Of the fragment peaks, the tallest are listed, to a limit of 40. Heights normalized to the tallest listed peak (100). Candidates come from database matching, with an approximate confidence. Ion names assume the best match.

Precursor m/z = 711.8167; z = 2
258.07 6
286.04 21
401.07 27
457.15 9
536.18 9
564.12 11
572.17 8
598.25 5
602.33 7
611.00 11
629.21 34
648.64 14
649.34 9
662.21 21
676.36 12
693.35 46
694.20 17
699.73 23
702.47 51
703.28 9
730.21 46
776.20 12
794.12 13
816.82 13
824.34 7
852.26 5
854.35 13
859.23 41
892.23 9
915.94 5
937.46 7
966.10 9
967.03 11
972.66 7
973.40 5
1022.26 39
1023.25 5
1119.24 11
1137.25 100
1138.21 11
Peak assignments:
  457.15 y3 +FER(+6.02)
  572.17 y4 +D
  629.21 y5 +G
  730.21 y6 +T
  859.23 y7 +E
  1022.26 y8 +Y
  1137.25 y9 +D
  662.21 y10^2 +W
  286.04 b2 +VW
  401.07 b3 +D
  564.12 b4 +Y
  693.35 b5 +E
  794.12 b6 +T
  776.20 b6-18
  258.07 a2
  536.18 a4
  702.47 precursor-18^2
  694.20 b5 M+1
  1023.25 y8 M+1
  1138.21 y9 M+1
Candidate: VWDYETGDFER(+6.02), 99%
Formula: C58[13C]6H85N15O22
Theoretical neutral mass: 1421.6195 Da
Mass error: -0.5 ppm
Explained intensity: 73%
Bond coverage: 8 of 10
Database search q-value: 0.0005
Source protein: Platelet-activating factor acetylhydrolase IB subunit beta (PAFAH1B1, P43034)
Location: 134-144
Protein's organism: Homo sapiens
Precursor neutral mass: 1421.619 Da
Order taken from the database: F9-R11

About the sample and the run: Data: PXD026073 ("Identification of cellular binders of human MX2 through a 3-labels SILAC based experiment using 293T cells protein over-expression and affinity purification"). The sample was prepared from Homo sapiens. Conditions of this sample: strain: 293T; material: cell lysate; extract: streptavidin affinity purification. Proteolysis was carried out with trypsin. Instrument for these spectra: LTQ Orbitrap Velos. MS2 resolution: low (0.5 m/z tolerance).